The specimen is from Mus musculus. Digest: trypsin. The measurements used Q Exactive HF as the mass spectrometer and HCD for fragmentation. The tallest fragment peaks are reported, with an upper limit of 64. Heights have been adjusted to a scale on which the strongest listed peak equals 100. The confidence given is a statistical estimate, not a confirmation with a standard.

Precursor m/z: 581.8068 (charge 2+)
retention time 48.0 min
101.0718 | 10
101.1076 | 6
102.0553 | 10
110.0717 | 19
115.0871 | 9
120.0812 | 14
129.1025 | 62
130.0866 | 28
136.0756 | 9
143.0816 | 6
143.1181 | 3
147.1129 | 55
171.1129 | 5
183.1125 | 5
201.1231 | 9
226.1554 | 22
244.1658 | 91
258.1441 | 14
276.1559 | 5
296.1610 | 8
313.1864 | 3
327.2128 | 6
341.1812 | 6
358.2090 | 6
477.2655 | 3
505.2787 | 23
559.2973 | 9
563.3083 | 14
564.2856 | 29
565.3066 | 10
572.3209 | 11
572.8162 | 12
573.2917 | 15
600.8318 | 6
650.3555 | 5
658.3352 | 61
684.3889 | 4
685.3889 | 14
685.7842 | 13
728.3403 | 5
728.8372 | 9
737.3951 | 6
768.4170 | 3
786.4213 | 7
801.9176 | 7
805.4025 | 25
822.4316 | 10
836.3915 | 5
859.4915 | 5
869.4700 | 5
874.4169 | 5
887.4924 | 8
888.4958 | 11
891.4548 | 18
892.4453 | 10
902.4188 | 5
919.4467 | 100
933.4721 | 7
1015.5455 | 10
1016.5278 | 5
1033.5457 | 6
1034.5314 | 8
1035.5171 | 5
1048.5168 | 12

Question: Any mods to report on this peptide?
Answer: No modification to report.

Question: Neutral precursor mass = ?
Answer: From (m/z − 1.00728) × 2 we get 1161.599 Da.

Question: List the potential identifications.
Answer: VARLCDFNPK
Probability: 0.99
Also possible: n/a

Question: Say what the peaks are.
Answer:
101.1076	Imm-K
120.0812	Imm-F
129.1025	y1-H2O
130.0866	y1-NH3
143.1181	a2
147.1129	y1
171.1129	b2
226.1554	y2-H2O
244.1658	y2
327.2128	b3
341.1812	y3-NH3
358.2090	y3
505.2787	y4
573.2917	p-NH3 2+
658.3352	b6
805.4025	b7
836.3915	y7
891.4548	a8
902.4188	b8-NH3
919.4467	b8

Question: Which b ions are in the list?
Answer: b2, b3, b6, b7 and b8.

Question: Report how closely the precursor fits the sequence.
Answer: Expected m/z 581.8055; deviation +2.2 ppm.

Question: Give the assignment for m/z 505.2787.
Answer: Ion y4 is the peak at m/z 505.2787: the last 4 residues (FNPK), charge 1+.

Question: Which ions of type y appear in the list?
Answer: y1, y2, y3, y4 and y7.